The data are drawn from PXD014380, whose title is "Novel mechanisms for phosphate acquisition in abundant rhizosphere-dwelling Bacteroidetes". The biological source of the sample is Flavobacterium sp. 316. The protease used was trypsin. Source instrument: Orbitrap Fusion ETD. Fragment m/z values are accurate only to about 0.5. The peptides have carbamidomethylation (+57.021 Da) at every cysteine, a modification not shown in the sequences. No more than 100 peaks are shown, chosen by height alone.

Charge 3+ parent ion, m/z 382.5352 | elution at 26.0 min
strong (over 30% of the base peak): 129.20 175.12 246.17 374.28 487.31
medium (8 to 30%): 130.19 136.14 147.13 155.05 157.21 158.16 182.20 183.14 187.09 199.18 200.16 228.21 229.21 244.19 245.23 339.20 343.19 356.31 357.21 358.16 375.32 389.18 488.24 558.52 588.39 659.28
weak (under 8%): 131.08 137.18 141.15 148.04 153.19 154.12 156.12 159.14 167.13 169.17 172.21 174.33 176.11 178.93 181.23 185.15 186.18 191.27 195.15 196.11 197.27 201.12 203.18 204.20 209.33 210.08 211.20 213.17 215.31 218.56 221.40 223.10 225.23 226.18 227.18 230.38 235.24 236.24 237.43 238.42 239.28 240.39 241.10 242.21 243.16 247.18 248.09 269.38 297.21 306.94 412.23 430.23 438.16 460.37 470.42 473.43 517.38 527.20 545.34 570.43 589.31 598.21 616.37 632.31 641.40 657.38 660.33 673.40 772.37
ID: AKADSDALQAR
Conf.: 0.99
Elemental formula: C46H80N16O18; Calculated monoisotopic mass: 1144.5836 Da; Share of listed intensity explained: 50%; Bonds covered: 8 of 10; Neutral mass: 1144.584 Da; Order taken from the database: A1-K2, D4-S5
Ions assigned:
175.12: y1+
246.17: y2+
374.28: y3+
487.31: y4+
244.19: y4++
673.40: y6+
200.16: b2+
136.14: b3++
588.39: b6+
659.28: b7+
772.37: b8+
158.16: y1-NH3+
356.31: y3-H2O+
357.21: y3-NH3+
182.20: b2-H2O+
183.14: b2-NH3+
172.21: a2+
228.21: b5-H2O++ or y2-H2O+
375.32: y3+ iso1
488.24: y4+ iso1
589.31: b6+ iso1
660.33: b7+ iso1